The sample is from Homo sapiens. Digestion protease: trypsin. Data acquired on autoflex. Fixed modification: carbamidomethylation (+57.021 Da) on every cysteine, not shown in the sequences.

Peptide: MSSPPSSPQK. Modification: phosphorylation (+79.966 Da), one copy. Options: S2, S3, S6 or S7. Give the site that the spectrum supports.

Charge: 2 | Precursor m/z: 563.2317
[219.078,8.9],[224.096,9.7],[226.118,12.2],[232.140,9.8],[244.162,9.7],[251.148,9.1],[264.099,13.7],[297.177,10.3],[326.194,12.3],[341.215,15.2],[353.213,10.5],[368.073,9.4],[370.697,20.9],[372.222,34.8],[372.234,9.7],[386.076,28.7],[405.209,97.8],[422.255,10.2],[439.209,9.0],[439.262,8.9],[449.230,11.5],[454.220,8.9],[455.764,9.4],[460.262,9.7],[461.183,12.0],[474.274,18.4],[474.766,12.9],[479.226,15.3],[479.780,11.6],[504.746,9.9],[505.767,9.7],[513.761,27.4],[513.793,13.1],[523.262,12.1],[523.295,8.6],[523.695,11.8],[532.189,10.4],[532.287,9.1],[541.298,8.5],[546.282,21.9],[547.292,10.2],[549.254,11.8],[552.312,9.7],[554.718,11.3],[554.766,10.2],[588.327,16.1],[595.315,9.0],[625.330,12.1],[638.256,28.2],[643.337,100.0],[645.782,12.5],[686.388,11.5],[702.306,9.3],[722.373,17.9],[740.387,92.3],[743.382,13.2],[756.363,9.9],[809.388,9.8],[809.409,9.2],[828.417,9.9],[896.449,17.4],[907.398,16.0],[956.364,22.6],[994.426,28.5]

Judged by b2 at 219.078 and y8 at 907.398, the fit is to S3 and not to S2. The assignment to S3 agrees with b3 at 386.076, y6 at 643.337 and y7 at 740.387, while the assignment to S6 does not. There is a fit between b3 at 386.076, y6 at 643.337 and y7 at 740.387 and S3, and none between b3 at 386.076, y6 at 643.337 and y7 at 740.387 and S7. It is on S3, making the peptide MSS(ph)PPSSPQK.

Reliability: 99%
Marked peaks: 643.34: y6 | 405.21: y8-H3PO4²⁺ | 740.39: y7 | 372.22: y3 | 386.08: b3 | 994.43: y9 | 546.28: y5 | 370.70: y7²⁺ | 722.37: y7-H2O | 896.45: y9-H3PO4 | 907.40: y8 | 226.12: int. PQ | 625.33: y6-H2O | 554.72: precursor-NH3²⁺ | 809.41: y8-H3PO4 | 219.08: b2